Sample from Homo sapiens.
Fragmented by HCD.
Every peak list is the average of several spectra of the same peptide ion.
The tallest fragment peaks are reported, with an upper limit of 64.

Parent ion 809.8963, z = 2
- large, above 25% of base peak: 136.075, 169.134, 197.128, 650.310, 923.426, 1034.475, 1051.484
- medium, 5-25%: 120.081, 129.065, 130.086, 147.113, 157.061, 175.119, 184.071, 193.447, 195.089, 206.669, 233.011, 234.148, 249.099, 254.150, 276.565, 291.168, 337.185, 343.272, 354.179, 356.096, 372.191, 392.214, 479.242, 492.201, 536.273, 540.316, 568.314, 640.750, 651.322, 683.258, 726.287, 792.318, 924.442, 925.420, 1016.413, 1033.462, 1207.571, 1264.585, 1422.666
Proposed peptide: PVGTGGVQLC[+57.0215]GGGSTGSK
Certainty: very high
Modifications: carbamidomethylation on C10 | Chemical formula: C65H111N21O25S | Theoretical neutral mass: 1617.7781 Da | Intensity explained: 64% | Backbone bonds with an ion: 13 of 17 | Protein's organism: Homo sapiens | Order not fixed by the main ion series: P1-V2, G6-V7, L9-C10
Assigned peaks: y1-NH3 130.086 | y1 147.113 | a2 169.134 | b2 197.128 | y2 234.148 | b3 254.150 | y3 291.168 | b4-H2O 337.185 | y4 392.214 | y5 479.242 | y6 536.273 | a7 540.316 | b7 568.314 | y8 650.310 | y8 13C 651.322 | y10 923.426 | y10 13C 924.442 | y11-H2O 1033.462 | y11 1051.484 | y13 1207.571 | y14 1264.585 | y16 1422.666